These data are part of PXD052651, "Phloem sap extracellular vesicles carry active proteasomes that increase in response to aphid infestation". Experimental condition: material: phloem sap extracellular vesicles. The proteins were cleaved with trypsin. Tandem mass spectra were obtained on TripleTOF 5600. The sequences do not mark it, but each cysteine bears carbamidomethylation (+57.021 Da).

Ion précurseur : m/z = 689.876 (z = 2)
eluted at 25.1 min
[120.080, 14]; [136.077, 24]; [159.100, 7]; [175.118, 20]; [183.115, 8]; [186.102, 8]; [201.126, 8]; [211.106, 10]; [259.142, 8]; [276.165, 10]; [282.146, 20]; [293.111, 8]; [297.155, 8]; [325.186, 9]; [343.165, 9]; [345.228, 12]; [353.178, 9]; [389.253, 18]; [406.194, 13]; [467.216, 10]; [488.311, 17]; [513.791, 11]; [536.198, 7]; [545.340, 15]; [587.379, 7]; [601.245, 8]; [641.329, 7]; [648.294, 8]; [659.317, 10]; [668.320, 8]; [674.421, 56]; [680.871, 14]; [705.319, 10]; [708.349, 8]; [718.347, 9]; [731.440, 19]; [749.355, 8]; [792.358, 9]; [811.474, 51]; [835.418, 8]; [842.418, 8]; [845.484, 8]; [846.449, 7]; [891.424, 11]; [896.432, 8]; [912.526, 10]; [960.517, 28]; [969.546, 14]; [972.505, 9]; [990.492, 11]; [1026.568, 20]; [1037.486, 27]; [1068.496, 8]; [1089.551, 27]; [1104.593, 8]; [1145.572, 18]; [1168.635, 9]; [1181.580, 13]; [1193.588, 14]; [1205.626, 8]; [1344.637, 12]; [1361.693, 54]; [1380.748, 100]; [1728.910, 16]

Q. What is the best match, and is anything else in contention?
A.
  [Gln->pyro-Glu]-QVAAGGTHSVVLTR - high, 99%

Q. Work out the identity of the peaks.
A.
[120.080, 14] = unknown; [136.077, 24] = unknown; [159.100, 7] = unknown; [175.118, 20] = y1+; [183.115, 8] = a2+; [186.102, 8] = unknown; [201.126, 8] = unknown; [211.106, 10] = b2+; [259.142, 8] = y2-NH3+; [276.165, 10] = y2+; [282.146, 20] = b3+; [293.111, 8] = unknown; [297.155, 8] = unknown; [325.186, 9] = a4+; [343.165, 9] = unknown; [345.228, 12] = unknown; [353.178, 9] = b4+; [389.253, 18] = y3+; [406.194, 13] = unknown; [467.216, 10] = b6+; [488.311, 17] = y4+; [513.791, 11] = y10++; [536.198, 7] = unknown; [545.340, 15] = unknown; [587.379, 7] = y5+; [601.245, 8] = unknown; [641.329, 7] = unknown; [648.294, 8] = unknown; [659.317, 10] = unknown; [668.320, 8] = unknown; [674.421, 56] = y6+; [680.871, 14] = p-H2O++; [705.319, 10] = b8+; [708.349, 8] = unknown; [718.347, 9] = unknown; [731.440, 19] = unknown; [749.355, 8] = unknown; [792.358, 9] = b9+; [811.474, 51] = y7+; [835.418, 8] = unknown; [842.418, 8] = unknown; [845.484, 8] = unknown; [846.449, 7] = unknown; [891.424, 11] = b10+; [896.432, 8] = unknown; [912.526, 10] = y8+; [960.517, 28] = unknown; [969.546, 14] = y9+; [972.505, 9] = b11-H2O+; [990.492, 11] = b11+; [1026.568, 20] = y10+; [1037.486, 27] = unknown; [1068.496, 8] = unknown; [1089.551, 27] = unknown; [1104.593, 8] = unknown; [1145.572, 18] = unknown; [1168.635, 9] = y12+; [1181.580, 13] = unknown; [1193.588, 14] = unknown; [1205.626, 8] = unknown; [1344.637, 12] = unknown; [1361.693, 54] = unknown; [1380.748, 100] = unknown; [1728.910, 16] = unknown

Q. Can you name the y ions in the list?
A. y1, y2, y3, y4, y5, y6, y7, y8, y9, y10 and y12.

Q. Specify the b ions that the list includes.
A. b2, b3, b4, b6, b8, b9, b10 and b11.

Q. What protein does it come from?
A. Ultraviolet-B receptor UVR8 (E5676_scaffold169G001790, A0A5D3BMS2), residues 155 to 168.